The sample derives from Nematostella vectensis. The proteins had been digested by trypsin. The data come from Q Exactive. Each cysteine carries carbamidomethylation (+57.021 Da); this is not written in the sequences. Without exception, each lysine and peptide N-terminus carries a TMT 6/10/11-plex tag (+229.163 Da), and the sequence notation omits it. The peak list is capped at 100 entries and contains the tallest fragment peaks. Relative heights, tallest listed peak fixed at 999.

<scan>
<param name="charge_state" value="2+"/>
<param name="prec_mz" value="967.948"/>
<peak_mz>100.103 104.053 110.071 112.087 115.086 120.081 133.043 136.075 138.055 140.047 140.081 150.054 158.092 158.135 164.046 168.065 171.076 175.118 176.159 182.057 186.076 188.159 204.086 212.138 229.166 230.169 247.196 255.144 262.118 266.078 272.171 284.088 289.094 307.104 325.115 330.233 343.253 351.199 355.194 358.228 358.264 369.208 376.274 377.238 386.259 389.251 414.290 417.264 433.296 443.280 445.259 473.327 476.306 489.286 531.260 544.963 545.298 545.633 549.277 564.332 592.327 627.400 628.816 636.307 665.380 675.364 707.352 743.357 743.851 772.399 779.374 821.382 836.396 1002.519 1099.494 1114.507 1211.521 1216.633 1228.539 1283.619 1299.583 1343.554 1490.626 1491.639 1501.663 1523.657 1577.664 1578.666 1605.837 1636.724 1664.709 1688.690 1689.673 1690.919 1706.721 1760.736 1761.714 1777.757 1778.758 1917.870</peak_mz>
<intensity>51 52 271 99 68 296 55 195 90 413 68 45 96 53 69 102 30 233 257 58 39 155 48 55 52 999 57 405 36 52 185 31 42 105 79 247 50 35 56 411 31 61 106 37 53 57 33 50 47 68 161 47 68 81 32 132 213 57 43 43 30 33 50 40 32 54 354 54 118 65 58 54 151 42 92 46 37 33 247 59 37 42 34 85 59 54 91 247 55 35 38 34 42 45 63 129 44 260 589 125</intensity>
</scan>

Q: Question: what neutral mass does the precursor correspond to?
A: Evaluating 2 × (m/z − 1.00728) gives 1933.881 Da.

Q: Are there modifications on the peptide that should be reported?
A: No, nothing to report.

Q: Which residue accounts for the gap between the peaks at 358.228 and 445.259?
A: Delta = 87.031; match: serine (S) (residue mass 87.032).

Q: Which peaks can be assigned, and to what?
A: y1 = 175.118 | y2 = 272.171 | y5 = 549.277 | y6 = 636.307 | y8 = 821.382 | y10 = 1099.494 | y12 = 1343.554 | y13 = 1490.626 | y14 = 1577.664 | b1 = 358.228 | b2 = 445.259 | b3 = 592.327 | b4 = 707.352 | b5 = 836.396 | b7 = 1114.507 | b8 = 1228.539 | b9 = 1299.583 | y1-NH3 = 158.092 | y2-NH3 = 255.144 | b8-NH3 = 1211.521 | a1 = 330.233 | a2 = 417.264 | a3 = 564.332 | imm. M = 104.053 | imm. R-NH3 = 112.087 | imm. F = 120.081 | imm. Y = 136.075 | tag ion = 230.169

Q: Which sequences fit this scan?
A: QSFDEMFNASGGYPR
ID confidence: very strong, 99%
Lower-ranked matches: none found

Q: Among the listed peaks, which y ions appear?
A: y1, y2, y5, y6, y8, y10, y12, y13 and y14.